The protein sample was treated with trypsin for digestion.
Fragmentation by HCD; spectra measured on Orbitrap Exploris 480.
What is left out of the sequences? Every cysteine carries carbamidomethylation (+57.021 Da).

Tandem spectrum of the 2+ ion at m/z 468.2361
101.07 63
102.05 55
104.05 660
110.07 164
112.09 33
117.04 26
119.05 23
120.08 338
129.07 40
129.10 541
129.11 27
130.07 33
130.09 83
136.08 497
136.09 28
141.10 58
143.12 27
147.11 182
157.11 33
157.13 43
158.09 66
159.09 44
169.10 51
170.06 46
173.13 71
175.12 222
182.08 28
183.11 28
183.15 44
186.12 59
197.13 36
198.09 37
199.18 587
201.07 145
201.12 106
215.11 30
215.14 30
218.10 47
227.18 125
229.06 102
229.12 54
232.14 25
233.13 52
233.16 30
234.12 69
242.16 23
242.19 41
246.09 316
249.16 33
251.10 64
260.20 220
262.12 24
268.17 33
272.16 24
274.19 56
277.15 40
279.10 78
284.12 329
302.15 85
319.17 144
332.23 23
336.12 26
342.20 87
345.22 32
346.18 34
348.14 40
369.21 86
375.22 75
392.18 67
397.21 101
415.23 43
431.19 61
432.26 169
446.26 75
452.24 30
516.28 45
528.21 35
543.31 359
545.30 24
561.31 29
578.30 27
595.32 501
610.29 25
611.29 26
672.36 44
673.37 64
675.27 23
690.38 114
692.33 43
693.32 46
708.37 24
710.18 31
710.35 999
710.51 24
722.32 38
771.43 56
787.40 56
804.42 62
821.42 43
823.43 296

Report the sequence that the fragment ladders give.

The precursor ion (m/z 468.2361, charge 2+) has a neutral mass of 934.458 Da.

Starting from water plus a proton (19.018), the y series reads from the C-terminus:
y1 147.11: +128.09 = K
y2 260.20: +113.09 = L/I
y3 375.22: +115.02 = D
y4 446.26: +71.04 = A
y5 543.31: +97.05 = P
y6 690.38: +147.07 = F
y7 804.42: +114.04 = N
Last y ion to whole peptide (MH+): 131.04 = M

The peptide MNFPADLK is the match, with a theoretical mass of 934.458 Da. The ladders do not distinguish L from I.

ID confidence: 99%
Interpreted peaks: Imm-M at 104.05 | Imm-F at 120.08 | y1-H2O at 129.10 | y1-NH3 at 130.09 | y1 at 147.11 | a2 at 218.10 | b2-NH3 at 229.06 | y2-H2O at 242.19 | b2 at 246.09 | y2 at 260.20 | y5++ at 272.16 | internal PAD at 284.12 | y3 at 375.22 | internal PADL at 397.21 | internal FPAD at 431.19 | y4 at 446.26 | y5 at 543.31 | y6-H2O at 672.36 | y6 at 690.38 | y7-NH3 at 787.40 | y7 at 804.42
Further peaks fit a co-eluting peptide: LLDYLSGR, charge 2, m/z 468.76; its peaks: y1 at 175.12 | b2 at 227.18 | y2 at 232.14 | y3 at 319.17 | b3 at 342.20 | y4 at 432.26 | y5 at 595.32 | y6 at 710.35 | y7 at 823.43